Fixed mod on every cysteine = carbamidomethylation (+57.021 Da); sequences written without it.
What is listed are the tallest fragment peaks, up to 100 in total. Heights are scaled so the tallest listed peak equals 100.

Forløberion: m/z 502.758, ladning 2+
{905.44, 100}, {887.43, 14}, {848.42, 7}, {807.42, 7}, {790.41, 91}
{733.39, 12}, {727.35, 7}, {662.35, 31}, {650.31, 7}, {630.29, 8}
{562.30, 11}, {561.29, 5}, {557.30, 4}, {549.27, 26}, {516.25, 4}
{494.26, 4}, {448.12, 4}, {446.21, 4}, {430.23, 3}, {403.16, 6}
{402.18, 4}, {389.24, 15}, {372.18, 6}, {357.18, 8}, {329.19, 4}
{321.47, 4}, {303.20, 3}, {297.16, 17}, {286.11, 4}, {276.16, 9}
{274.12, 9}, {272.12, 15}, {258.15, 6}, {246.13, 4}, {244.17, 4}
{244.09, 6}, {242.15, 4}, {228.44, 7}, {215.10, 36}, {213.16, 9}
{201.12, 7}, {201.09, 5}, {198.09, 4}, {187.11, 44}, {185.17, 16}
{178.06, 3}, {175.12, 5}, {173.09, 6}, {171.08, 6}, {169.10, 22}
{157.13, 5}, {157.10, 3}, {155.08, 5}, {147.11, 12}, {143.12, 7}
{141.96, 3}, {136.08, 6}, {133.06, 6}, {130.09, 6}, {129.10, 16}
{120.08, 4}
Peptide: VDGALCLEK
Match probability: 99%
Other contenders: none close
Theoretical neutral mass: 1003.5008 Da
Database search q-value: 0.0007
From protein: Hemopexin (Hpx, P20059)
Position in protein: 401-409
Measured neutral mass: 1003.501 Da
Order not shown by the fragments: none
Explained peaks:
147.11  y1
276.16  y2
389.24  y3
549.27  y4
662.35  y5
733.39  y6
790.41  y7
905.44  y8
215.10  b2
272.12  b3
129.10  y1-H2O
130.09  y1-NH3
258.15  y2-H2O
887.43  y8-H2O
187.11  a2
242.15  internal-GAL
244.09  internal-DGA
246.13  internal-LC-CO
274.12  internal-LC
357.18  internal-DGAL
402.18  internal-GALC
403.16  internal-CLE
516.25  internal-LCLE

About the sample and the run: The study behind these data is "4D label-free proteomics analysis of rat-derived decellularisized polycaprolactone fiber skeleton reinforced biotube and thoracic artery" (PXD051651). Taxon: Rattus norvegicus. Recorded for this sample: material: decellularized polycaprolactone fiber reinforced biotube. Digestion of the proteins employed trypsin. Recorded with HCD fragmentation (instrument: Orbitrap Fusion).